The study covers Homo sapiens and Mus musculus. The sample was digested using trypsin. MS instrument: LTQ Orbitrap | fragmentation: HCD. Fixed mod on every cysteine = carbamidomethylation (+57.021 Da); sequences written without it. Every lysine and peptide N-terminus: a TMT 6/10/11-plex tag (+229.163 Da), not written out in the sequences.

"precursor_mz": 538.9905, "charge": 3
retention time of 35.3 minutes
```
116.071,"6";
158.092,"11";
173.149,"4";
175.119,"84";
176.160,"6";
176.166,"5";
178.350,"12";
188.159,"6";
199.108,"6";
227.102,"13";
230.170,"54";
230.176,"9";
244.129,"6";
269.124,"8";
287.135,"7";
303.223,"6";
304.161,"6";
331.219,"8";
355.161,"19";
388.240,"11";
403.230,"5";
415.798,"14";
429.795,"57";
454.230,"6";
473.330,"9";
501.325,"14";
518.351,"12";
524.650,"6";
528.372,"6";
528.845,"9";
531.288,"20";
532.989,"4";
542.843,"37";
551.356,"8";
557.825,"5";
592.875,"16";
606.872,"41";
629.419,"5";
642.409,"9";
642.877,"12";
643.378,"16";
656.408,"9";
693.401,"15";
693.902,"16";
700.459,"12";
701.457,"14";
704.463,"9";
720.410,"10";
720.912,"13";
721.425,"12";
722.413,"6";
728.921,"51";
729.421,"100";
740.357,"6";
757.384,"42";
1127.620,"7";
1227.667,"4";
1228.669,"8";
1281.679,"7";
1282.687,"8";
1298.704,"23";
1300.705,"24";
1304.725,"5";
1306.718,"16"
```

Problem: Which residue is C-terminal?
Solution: Arginine (R)

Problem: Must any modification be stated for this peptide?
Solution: None to report.

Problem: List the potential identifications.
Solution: TGLKPEQVER
Chance of being right: 99%

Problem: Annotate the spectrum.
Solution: 175.119 is y1, 304.161 is y2, 403.230 is y3, 531.288 is y4, 757.384 is y6, 557.825 is y7++, 642.877 is y9++, 331.219 is b1, 388.240 is b2, 501.325 is b3, 429.795 is b4++, 542.843 is b6++, 606.872 is b7++, 656.408 is b8++, 158.092 is y1-NH3, 287.135 is y2-NH3, 740.357 is y6-NH3, 303.223 is a1, 473.330 is a3, 532.989 is p-H2O+++, 199.108 is int PE-CO, 227.102 is int PE, 355.161 is int PEQ, 454.230 is int PEQV, 528.372 is int GLK, 230.170 is whole tag, 643.378 is y9++ M+1